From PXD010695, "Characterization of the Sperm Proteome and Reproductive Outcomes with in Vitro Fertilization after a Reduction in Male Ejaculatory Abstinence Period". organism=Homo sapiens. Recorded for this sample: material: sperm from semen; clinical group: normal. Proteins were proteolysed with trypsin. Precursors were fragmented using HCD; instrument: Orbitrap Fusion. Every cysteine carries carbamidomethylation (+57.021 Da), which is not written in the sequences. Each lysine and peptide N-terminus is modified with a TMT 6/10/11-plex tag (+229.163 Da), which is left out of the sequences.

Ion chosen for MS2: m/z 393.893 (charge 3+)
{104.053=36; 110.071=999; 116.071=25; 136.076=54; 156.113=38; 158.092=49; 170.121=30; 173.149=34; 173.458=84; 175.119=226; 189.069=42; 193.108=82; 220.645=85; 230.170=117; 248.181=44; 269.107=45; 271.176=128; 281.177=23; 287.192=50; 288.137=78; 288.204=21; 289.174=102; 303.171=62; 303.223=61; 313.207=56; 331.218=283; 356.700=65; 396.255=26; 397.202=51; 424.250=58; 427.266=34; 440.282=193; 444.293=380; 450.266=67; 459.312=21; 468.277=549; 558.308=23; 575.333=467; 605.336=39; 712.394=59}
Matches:
#1 THHMGVIR, probability 0.99
Formula: C48[13C]4H87N16[15N]O12S; Theoretical neutral mass: 1178.6545 Da; Intensity explained: 83%; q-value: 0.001; Protein's organism: Homo sapiens; Observed mass: 1178.657 Da
Annotated peaks:
| m/z | ion |
|---|---|
| 104.053 | immonium M |
| 110.071 | immonium H |
| 158.092 | y1-NH3 |
| 175.119 | y1 |
| 189.069 | int(MG) |
| 230.170 | whole tag |
| 269.107 | int(HM) |
| 271.176 | y2-NH3 |
| 288.137 | int(MGV) |
| 288.204 | y2 |
| 303.171 | b3^2 |
| 303.223 | a1 |
| 331.218 | b1 |
| 356.700 | y6^2 |
| 397.202 | b5^2 |
| 427.266 | y4-NH3 |
| 440.282 | a2 |
| 444.293 | y4 |
| 450.266 | b2-H2O |
| 468.277 | b2 |
| 558.308 | y5-NH3 |
| 575.333 | y5 |
| 605.336 | b3 |
| 712.394 | y6 |